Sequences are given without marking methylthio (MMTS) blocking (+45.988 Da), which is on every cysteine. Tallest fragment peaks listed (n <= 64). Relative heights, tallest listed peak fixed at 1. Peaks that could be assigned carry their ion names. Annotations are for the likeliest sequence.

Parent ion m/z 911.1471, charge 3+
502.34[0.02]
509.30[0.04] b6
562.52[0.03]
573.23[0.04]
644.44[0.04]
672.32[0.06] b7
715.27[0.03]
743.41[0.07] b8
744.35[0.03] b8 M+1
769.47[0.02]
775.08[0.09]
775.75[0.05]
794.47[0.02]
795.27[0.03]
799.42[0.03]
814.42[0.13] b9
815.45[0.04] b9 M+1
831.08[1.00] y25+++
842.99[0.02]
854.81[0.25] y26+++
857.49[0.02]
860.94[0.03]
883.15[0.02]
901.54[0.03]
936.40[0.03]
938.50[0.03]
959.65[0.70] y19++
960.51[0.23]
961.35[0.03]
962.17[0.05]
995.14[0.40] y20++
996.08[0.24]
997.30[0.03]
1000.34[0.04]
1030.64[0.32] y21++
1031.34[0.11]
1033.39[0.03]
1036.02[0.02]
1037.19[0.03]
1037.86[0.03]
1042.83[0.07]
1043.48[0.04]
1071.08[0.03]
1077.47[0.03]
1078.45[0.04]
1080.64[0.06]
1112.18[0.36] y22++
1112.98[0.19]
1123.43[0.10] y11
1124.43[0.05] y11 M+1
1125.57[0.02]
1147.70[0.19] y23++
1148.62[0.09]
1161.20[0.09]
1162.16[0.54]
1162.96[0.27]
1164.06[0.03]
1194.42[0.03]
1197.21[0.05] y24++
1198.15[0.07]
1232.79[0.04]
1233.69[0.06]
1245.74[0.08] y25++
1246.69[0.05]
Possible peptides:
1) VAAPVAYAAPAYSAYAAPAYAHAPVVAK (90%)
Calculated mass: 2730.4170 Da
Matched intensity: 55%
Cleavages seen: 9 of 27
From protein: Cuticle protein (BEMITA_LOCUS4195, A0A9P0A2F5)
Residues: 85-112
Organism: Bemisia tabaci

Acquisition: Organism of origin: Bemisia tabaci. Experimental condition: material: whole adult insects; medium: cotton seedlings. Proteolysis was carried out with trypsin. Tandem mass spectra were obtained on LTQ Orbitrap Velos. Fragment tolerance: 0.5 m/z.